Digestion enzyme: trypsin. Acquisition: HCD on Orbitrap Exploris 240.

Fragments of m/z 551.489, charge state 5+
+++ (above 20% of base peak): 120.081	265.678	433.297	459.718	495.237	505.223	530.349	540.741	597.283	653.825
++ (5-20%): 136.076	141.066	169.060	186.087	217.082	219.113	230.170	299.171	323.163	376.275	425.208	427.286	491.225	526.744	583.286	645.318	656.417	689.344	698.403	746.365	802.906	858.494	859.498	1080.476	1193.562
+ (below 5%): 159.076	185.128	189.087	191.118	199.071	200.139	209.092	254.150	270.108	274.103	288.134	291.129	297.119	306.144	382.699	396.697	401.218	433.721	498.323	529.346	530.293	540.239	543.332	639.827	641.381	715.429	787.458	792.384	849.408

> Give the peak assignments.
mz,ion
376.275,y1
433.297,y2
530.349,y3
265.678,y3²⁺
715.429,y5
530.293,b2
645.318,b3
323.163,b3²⁺
792.384,b4
396.697,b4²⁺
849.408,b5
425.208,b5²⁺
505.223,b6²⁺
1080.476,b7
540.741,b7²⁺
1193.562,b8
597.283,b8²⁺
653.825,b9²⁺
689.344,b10²⁺
746.365,b11²⁺
802.906,b12²⁺
641.381,y4-NH3
698.403,y5-NH3
141.066,AS-H2O internal
159.076,AS internal
185.128,AL internal
186.087,AN internal
189.087,SE-CO internal
191.118,FA-CO internal
199.071,SE-H2O internal
217.082,SE internal
219.113,FA internal
274.103,SEG internal
288.134,FAS-H2O internal
299.171,LAN internal
306.144,FAS internal
120.081,imm. F
136.076,imm. Y
230.170,whole tag

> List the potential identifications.
(tmt)-YHDFGC(cam)ALLANLFASEGQPGK(tmt)
Estimated probability: 0.99

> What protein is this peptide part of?
Ester hydrolase C11orf54 homolog (Q91V76), residues 149 to 169 (not unique: other genes encoding it, 1).

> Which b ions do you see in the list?
b2, b3, b4, b5, b6, b7, b8, b9, b10, b11 and b12.

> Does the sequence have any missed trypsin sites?
None were missed.

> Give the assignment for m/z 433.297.
Assignment for m/z 433.297: y2, i.e. the last 2 residues (GK), charge 1+.